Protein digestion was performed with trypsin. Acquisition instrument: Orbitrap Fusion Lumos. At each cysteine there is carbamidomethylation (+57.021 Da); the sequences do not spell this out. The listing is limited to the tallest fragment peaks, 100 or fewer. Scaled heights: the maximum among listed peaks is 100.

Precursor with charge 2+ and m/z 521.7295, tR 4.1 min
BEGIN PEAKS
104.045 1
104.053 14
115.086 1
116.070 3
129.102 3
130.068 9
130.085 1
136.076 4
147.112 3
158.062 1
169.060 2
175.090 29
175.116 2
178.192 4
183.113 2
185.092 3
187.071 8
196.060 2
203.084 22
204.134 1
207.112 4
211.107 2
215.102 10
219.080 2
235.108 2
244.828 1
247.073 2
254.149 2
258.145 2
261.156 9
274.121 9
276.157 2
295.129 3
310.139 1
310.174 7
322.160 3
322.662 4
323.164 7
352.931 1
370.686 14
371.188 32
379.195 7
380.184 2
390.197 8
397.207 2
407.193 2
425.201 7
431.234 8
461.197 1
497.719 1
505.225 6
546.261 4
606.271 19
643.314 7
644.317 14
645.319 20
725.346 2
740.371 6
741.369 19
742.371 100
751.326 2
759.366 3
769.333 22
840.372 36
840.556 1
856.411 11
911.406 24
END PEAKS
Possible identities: {"MAAYTDEGGK": 0.99}
PTMs: none; Molecular formula: C43H67N11O17S; Cleavages seen: 9 of 9; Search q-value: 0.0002; Neutral mass: 1041.444 Da; Order not fixed by the main ion series: none
Fragment ions: 147.112 y(1) +K | 204.134 y(2) +G | 261.156 y(3) +G | 390.197 y(4) +E | 505.225 y(5) +D | 606.271 y(6) +T | 769.333 y(7) +Y | 840.372 y(8) +A | 911.406 y(9) +A | 203.084 b(2) +MA | 274.121 b(3) +A | 129.102 y(1)-H2O | 130.085 y(1)-NH3 | 295.129 y(6)-NH3++ | 751.326 y(7)-H2O | 175.090 a(2) | 407.193 int. AAYT | 104.053 Imm-M | 136.076 Imm-Y